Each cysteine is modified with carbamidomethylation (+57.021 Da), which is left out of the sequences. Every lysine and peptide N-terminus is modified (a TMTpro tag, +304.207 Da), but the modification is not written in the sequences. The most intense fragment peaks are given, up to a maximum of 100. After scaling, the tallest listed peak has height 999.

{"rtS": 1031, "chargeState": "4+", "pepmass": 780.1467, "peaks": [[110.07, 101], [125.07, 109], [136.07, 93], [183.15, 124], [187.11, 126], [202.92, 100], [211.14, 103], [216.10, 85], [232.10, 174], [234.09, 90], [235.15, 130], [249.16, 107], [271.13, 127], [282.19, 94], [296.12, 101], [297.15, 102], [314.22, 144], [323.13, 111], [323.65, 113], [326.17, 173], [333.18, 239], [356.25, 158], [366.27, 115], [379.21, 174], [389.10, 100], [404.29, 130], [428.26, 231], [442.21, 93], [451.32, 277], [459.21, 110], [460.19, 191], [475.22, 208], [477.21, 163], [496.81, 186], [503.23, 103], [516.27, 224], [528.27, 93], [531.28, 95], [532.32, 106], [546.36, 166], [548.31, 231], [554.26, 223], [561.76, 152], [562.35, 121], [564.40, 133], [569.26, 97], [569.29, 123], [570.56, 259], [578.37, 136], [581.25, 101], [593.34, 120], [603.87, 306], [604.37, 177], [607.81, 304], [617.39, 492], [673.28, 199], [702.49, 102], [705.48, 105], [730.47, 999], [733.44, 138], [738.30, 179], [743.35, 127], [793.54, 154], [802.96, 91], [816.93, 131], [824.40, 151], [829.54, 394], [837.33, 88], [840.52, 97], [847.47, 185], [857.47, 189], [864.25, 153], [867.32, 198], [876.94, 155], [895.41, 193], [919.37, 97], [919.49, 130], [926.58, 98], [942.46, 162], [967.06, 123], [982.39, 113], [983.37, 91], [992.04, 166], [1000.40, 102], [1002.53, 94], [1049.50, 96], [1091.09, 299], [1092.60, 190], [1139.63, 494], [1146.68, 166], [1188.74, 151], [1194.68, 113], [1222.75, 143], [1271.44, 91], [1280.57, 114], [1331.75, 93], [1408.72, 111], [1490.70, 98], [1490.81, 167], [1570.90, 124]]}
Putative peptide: ALGAIVYITEIDPICALQACM(ox)DGFR
Reliability: 0.90
Next best: none
Modified residues: oxidation on M21
Formula: C131[13C]7H222N32[15N]2O41S3
Calculated monoisotopic mass: 3116.5669 Da
Protein match: S-adenosylhomocysteine hydrolase-like protein 1 (AHCYL1, O43865)
Ion assignments:
mz,ion
136.07,Y immonium
379.21,y3
477.21,y4-NH3
546.36,b3
617.39,b4
702.49,a5
730.47,b5
829.54,b6
982.39,y8-H2O
983.37,y8-NH3
1000.40,y8
1188.74,b9-H2O

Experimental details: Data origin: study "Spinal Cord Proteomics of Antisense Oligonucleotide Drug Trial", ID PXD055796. The sample under study is from Homo sapiens. Sample conditions: run type: fraction series; material: spinal cord tissue; extract: high-pH reversed-phase peptide fraction; fraction: 23. The protease used was trypsin. Instrument: Orbitrap Astral, HCD.